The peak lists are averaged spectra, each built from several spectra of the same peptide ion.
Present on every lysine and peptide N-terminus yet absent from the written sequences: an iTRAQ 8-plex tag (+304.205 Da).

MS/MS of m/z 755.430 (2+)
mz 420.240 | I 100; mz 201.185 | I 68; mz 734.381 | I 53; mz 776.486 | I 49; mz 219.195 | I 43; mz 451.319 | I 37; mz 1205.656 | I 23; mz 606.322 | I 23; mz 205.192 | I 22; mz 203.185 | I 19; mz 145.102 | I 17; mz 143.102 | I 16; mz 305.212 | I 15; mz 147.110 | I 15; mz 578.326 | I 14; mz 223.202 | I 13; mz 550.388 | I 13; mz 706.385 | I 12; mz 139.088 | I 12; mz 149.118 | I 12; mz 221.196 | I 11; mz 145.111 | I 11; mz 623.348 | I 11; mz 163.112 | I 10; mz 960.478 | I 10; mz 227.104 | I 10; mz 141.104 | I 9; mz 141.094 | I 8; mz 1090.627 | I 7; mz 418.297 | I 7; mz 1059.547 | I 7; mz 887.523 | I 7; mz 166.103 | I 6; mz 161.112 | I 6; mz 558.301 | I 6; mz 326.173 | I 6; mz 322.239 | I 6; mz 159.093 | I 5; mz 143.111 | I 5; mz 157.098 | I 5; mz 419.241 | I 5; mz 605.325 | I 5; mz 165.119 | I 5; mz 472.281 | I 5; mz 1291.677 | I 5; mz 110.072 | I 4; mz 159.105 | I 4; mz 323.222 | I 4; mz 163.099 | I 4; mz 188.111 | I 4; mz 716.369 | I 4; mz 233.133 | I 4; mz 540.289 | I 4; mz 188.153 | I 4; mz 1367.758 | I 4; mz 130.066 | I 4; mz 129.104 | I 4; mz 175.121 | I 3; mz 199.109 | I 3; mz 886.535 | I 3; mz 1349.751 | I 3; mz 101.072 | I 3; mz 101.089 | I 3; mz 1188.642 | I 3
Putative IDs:
  DWQPEVK, probability 0.98
Formula: C55[13C]14H108N16[15N]2O19; Monoisotopic mass: 1508.8449 Da; Cleavages seen: 5 of 6; Source protein: Protein-export protein SecB (secB, P0AG86); Protein positions: 35-41
Labelled peaks:
mz 420.240 | I 100 | annotation b1; mz 201.185 | I 68 | annotation ?; mz 734.381 | I 53 | annotation b3; mz 776.486 | I 49 | annotation y4; mz 219.195 | I 43 | annotation ?; mz 451.319 | I 37 | annotation y1; mz 1205.656 | I 23 | annotation ?; mz 606.322 | I 23 | annotation b2; mz 205.192 | I 22 | annotation ?; mz 203.185 | I 19 | annotation ?; mz 145.102 | I 17 | annotation ?; mz 143.102 | I 16 | annotation ?; mz 305.212 | I 15 | annotation whole tag; mz 147.110 | I 15 | annotation ?; mz 578.326 | I 14 | annotation a2; mz 223.202 | I 13 | annotation ?; mz 550.388 | I 13 | annotation y2; mz 706.385 | I 12 | annotation a3; mz 139.088 | I 12 | annotation ?; mz 149.118 | I 12 | annotation ?; mz 221.196 | I 11 | annotation ?; mz 145.111 | I 11 | annotation ?; mz 623.348 | I 11 | annotation ?; mz 163.112 | I 10 | annotation ?; mz 960.478 | I 10 | annotation b5; mz 227.104 | I 10 | annotation int. PE; mz 141.104 | I 9 | annotation ?; mz 141.094 | I 8 | annotation ?; mz 1090.627 | I 7 | annotation y6; mz 418.297 | I 7 | annotation ?; mz 1059.547 | I 7 | annotation b6; mz 887.523 | I 7 | annotation y5-NH3; mz 166.103 | I 6 | annotation ?; mz 161.112 | I 6 | annotation ?; mz 558.301 | I 6 | annotation ?; mz 326.173 | I 6 | annotation int. PEV; mz 322.239 | I 6 | annotation ?; mz 159.093 | I 5 | annotation imm. W; mz 143.111 | I 5 | annotation ?; mz 157.098 | I 5 | annotation ?; mz 419.241 | I 5 | annotation ?; mz 605.325 | I 5 | annotation ?; mz 165.119 | I 5 | annotation ?; mz 472.281 | I 5 | annotation ?; mz 1291.677 | I 5 | annotation ?; mz 110.072 | I 4 | annotation ?; mz 159.105 | I 4 | annotation ?; mz 323.222 | I 4 | annotation ?; mz 163.099 | I 4 | annotation ?; mz 188.111 | I 4 | annotation ?; mz 716.369 | I 4 | annotation b3-H2O; mz 233.133 | I 4 | annotation ?; mz 540.289 | I 4 | annotation ?; mz 188.153 | I 4 | annotation ?; mz 1367.758 | I 4 | annotation ?; mz 130.066 | I 4 | annotation ?; mz 129.104 | I 4 | annotation ?; mz 175.121 | I 3 | annotation ?; mz 199.109 | I 3 | annotation int. PE-CO; mz 886.535 | I 3 | annotation y5-H2O; mz 1349.751 | I 3 | annotation ?; mz 101.072 | I 3 | annotation imm. Q; mz 101.089 | I 3 | annotation ?; mz 1188.642 | I 3 | annotation ?

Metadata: Derived from Escherichia coli. Precursor fragmentation: HCD.